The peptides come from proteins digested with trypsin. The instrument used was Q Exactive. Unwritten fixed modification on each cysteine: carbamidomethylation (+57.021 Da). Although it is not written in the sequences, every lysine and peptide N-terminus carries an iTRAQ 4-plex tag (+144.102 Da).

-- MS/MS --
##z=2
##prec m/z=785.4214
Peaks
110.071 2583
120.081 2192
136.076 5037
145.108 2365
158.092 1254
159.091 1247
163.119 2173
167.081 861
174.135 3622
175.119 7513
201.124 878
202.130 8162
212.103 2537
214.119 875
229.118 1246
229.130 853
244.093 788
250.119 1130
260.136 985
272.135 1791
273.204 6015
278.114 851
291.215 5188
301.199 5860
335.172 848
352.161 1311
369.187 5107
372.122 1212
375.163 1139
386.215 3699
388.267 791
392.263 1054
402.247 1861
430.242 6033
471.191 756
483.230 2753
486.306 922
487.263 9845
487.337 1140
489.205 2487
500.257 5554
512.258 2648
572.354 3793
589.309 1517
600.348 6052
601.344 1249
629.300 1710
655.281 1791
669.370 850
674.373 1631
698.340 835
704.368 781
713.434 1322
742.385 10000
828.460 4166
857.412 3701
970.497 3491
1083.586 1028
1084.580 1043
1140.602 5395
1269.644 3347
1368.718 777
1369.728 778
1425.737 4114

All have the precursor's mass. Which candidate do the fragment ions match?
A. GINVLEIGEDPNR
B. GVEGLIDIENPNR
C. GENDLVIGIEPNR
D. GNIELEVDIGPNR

B

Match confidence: 0.99
Annotation:
whole tag	145.108
y1-NH3	158.092
a1	174.135
y1	175.119
int VE-CO	201.124
b1	202.130
int NP	212.103
int VE	229.118
int EN	244.093
y2-NH3	272.135
a2	273.204
b2	301.199
y3-NH3	369.187
y3	386.215
a3	402.247
b3	430.242
y4-NH3	483.230
b4	487.263
y4	500.257
a5	572.354
b5	600.348
y5	629.300
b6	713.434
y6	742.385
b7	828.460
y7	857.412
y8	970.497
y9	1083.586
y9 isotope	1084.580
y10	1140.602
y11	1269.644
y12	1368.718
y12 isotope	1369.728